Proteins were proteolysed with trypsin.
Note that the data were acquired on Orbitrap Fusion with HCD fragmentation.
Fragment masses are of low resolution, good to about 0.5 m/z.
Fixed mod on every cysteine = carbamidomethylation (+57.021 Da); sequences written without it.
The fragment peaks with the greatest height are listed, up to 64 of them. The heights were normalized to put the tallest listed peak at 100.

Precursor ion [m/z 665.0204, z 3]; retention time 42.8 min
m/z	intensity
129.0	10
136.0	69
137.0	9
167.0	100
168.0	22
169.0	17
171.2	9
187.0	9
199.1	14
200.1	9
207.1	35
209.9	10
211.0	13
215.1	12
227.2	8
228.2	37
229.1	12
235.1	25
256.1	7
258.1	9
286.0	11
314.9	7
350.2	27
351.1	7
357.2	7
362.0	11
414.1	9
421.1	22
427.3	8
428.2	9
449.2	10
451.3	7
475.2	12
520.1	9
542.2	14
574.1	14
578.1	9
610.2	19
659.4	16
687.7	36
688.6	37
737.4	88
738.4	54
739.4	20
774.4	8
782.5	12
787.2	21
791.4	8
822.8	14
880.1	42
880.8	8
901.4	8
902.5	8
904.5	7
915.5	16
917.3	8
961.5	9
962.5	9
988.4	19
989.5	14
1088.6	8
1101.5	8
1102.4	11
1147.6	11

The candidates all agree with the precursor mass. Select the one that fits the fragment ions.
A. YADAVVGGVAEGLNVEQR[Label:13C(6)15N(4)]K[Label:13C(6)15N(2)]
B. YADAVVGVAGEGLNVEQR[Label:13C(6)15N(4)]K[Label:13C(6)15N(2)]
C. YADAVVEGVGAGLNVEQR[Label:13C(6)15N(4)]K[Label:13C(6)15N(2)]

B, YADAVVGVAGEGLNVEQR[Label:13C(6)15N(4)]K[Label:13C(6)15N(2)]. Matched b and y fragment ions: 16 for A, 19 for B and 15 for C.

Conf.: confident
Fragment annotation:
  136.0 imm(Y)
  207.1 a2
  235.1 b2
  350.2 b3
  351.1 b3 M+1
  421.1 b4
  449.2 y3
  520.1 b5
  578.1 y4
  610.2 y11^2
  687.7 y13^2
  737.4 y14^2
  774.4 y6-17
  787.2 y15^2
  791.4 y6
  822.8 y16^2
  880.1 y17^2
  904.5 y7
  915.5 y18^2
  961.5 y8
  1147.6 y10